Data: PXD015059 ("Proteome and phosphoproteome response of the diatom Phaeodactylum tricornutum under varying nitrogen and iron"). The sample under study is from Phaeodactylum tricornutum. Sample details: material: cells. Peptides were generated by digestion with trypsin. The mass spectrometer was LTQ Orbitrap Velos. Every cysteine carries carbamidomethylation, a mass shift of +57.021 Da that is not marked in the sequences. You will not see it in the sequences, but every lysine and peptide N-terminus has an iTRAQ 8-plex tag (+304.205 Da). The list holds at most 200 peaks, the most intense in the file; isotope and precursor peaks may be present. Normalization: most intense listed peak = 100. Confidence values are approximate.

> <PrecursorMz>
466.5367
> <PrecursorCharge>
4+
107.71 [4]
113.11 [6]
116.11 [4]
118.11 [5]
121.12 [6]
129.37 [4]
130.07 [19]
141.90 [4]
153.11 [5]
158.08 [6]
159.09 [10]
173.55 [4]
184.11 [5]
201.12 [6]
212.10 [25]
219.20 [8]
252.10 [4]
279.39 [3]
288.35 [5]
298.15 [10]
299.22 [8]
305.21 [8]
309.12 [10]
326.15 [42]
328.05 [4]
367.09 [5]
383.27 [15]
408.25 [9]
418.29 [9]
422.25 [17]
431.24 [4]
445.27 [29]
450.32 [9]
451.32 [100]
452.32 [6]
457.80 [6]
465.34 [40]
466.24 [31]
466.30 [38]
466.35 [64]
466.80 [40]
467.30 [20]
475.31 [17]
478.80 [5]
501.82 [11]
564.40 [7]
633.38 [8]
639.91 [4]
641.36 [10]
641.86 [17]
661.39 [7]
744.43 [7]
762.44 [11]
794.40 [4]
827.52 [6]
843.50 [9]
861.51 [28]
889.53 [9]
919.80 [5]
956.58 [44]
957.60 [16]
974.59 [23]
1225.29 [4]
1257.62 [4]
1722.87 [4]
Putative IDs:
  LGWTVIPNNLK, probability 0.99
Modifications: only the fixed ones
Formula: C73[13C]14H143N21[15N]2O21
Calculated mass: 1862.1239 Da
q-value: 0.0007
From protein: Aminotransferase class I/classII large domain-containing protein (PHATRDRAFT_22909, B7G959)
Location: 294-304
Observed mass: 1862.118 Da
Residues whose order the peaks leave open: P7-N9
Peaks accounted for:
y1 451.32
b6-H2O 956.58
int. PNN 326.15
y5 2+ 445.27
b5 861.51
int. PN 212.10
b6 974.59
b2 475.31
b4 762.44
y6 2+ 501.82
imm(W) 159.09
b5-H2O 843.50
b1 418.29
y5 889.53
b3 661.39
y2 564.40
b4-H2O 744.43
reporter 113.11
y1 13C 452.32
int. TV 201.12
reporter 121.12
int. PN-CO 184.11
reporter 118.11
reporter 116.11